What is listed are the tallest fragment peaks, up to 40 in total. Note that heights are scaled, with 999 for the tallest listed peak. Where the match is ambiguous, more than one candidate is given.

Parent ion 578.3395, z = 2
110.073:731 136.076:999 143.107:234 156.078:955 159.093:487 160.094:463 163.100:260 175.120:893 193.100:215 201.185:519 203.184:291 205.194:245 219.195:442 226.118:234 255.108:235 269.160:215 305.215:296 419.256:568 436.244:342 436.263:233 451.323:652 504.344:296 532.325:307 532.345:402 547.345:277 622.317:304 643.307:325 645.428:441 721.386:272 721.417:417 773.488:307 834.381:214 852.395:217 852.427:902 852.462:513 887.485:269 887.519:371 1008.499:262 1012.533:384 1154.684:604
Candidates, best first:
  [+304.2054]-NLLQNIH [confident, 99%]
PTMs: an iTRAQ 8-plex tag on the N-terminus; Elemental formula: C44[13C]7H86N15[15N]O14; Bonds covered: 6 of 6; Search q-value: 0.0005; From protein: ERO1-like protein alpha (ERO1A, A0ABI7WGJ7); Residues: 462-468; Neutral mass: 1154.664 Da; Order taken from the database: none
Identified fragments:
110.073 731 imm(H)
136.076 999 unassigned
143.107 234 unassigned
156.078 955 y1
159.093 487 unassigned
160.094 463 unassigned
163.100 260 unassigned
175.120 893 unassigned
193.100 215 unassigned
201.185 519 unassigned
203.184 291 unassigned
205.194 245 unassigned
219.195 442 unassigned
226.118 234 unassigned
255.108 235 unassigned
269.160 215 y2
305.215 296 intact tag
419.256 568 b1
436.244 342 unassigned
436.263 233 unassigned
451.323 652 unassigned
504.344 296 a2
532.325 307 unassigned
532.345 402 b2
547.345 277 unassigned
622.317 304 unassigned
643.307 325 unassigned
645.428 441 b3
721.386 272 unassigned
721.417 417 unassigned
773.488 307 b4
834.381 214 unassigned
852.395 217 unassigned
852.427 902 unassigned
852.462 513 unassigned
887.485 269 unassigned
887.519 371 b5
1008.499 262 unassigned
1012.533 384 unassigned
1154.684 604 unassigned

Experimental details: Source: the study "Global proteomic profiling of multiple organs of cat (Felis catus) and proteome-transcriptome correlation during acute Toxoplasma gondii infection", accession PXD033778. Derived from Felis catus. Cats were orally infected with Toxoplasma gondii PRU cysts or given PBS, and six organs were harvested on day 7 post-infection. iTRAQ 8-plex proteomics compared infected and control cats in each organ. Recorded for this sample: time: 7 days post-infection. Peptides were generated by digestion with trypsin. Analysis was carried out on TripleTOF 5600.